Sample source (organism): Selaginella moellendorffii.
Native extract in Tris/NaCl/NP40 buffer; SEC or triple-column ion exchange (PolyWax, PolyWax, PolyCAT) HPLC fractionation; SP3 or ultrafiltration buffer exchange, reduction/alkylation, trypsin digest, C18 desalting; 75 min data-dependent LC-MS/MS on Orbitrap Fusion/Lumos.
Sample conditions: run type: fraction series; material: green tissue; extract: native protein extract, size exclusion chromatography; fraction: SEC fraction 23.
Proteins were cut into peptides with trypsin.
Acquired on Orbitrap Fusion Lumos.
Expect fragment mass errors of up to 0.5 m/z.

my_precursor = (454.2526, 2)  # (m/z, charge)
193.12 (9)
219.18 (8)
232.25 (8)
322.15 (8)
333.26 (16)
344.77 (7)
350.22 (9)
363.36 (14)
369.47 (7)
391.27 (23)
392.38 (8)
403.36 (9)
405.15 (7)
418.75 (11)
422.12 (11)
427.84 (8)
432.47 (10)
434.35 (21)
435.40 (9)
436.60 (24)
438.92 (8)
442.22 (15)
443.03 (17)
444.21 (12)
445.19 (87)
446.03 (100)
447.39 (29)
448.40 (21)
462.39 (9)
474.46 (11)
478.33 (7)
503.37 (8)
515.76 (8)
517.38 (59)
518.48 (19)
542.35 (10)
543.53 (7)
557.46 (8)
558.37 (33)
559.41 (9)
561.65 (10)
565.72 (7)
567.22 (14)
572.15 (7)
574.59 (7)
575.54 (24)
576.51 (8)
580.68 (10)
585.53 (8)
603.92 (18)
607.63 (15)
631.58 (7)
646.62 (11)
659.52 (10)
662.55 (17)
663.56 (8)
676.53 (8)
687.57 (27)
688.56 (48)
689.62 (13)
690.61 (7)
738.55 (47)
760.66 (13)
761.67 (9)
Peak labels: y2 = 232.25, y3 = 333.26, y5 = 517.38, y7 = 687.57, b4 = 391.27, b5 = 462.39, b6 = 575.54, b7 = 676.53, b6-H2O = 557.46, a2 = 193.12, p-H2O(2+) = 445.19, b4 iso1 = 392.38, y5 iso1 = 518.48, b6 iso1 = 576.51
Top hit: GYGLAITGR [very high, 99%]
Formula: C40H66N12O12
Calculated monoisotopic mass: 906.4923 Da
Mass error: -1.8 ppm
Share of listed intensity explained: 30%
Bonds covered: 5 of 8
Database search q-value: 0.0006
Observed mass: 906.491 Da
Stretches of unproven order: G1-Y2, G3-L4, G8-R9